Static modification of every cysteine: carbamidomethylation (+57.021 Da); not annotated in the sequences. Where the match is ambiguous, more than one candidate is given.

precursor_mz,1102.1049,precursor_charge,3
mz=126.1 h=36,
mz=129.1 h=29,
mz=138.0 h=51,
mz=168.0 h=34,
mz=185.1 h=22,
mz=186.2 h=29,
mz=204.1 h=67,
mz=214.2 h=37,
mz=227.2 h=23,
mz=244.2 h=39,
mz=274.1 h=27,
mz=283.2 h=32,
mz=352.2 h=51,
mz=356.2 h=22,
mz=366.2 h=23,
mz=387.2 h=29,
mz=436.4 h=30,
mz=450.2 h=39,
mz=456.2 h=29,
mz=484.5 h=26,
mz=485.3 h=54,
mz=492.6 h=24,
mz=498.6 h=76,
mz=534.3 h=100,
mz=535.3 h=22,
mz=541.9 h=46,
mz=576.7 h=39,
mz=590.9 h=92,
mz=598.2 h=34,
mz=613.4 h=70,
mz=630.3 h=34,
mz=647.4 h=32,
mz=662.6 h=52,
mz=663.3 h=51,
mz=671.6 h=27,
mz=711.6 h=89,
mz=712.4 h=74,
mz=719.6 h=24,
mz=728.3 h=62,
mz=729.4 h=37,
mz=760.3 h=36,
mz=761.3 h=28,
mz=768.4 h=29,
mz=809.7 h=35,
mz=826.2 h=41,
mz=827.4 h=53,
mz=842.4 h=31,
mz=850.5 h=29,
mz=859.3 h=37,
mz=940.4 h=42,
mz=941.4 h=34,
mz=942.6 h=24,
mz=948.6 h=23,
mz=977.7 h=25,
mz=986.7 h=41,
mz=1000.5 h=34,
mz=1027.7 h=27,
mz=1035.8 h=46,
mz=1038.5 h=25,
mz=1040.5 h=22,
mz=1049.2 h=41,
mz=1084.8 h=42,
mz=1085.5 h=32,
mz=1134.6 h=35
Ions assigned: 356.2 is y5(2+); 826.2 is y6; 1038.5 is y8; 214.2 is b2; 760.3 is b6; 859.3 is b7; 498.6 is b8(2+); 534.3 is b9(2+); 590.9 is b10(2+); 647.4 is b11(2+); 768.4 is b13(2+); 1049.2 is b18(2+); 1084.8 is b19(2+); 728.3 is y6-98; 940.4 is y8-98; 283.2 is b3-98; 274.1 is b5-98(2+); 541.9 is b10-98(2+); 719.6 is b13-98(2+); 129.1 is a1; 186.2 is a2; 450.2 is b4-98 or b8-98(2+); 485.3 is b9-98(2+) or y4-98; 827.4 is b22(3+) or y7-98; 729.4 is y6-98+i
Top candidate: RGS(ph)S(ph)PDVHALLEITEESDAVLVDKS(ph)DS(ph)D
Conf.: very strong
Monoisotopic mass: 3303.2911 Da
Matched intensity: 43%
Bond coverage: 13 of 27
Protein match: Caveolae-associated protein 1 (CAVIN1, Q6NZI2)
Protein positions: 363-390
Protein's organism: Homo sapiens

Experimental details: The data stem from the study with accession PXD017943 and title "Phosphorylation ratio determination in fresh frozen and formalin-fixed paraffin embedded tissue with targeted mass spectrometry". The sample under study is from Homo sapiens. Experimental condition: material: formalin-fixed paraffin-embedded brain tissue; clinical group: normal brain. Spectra from Orbitrap Fusion Lumos. The fragment scans are low resolution (about ±0.5 m/z).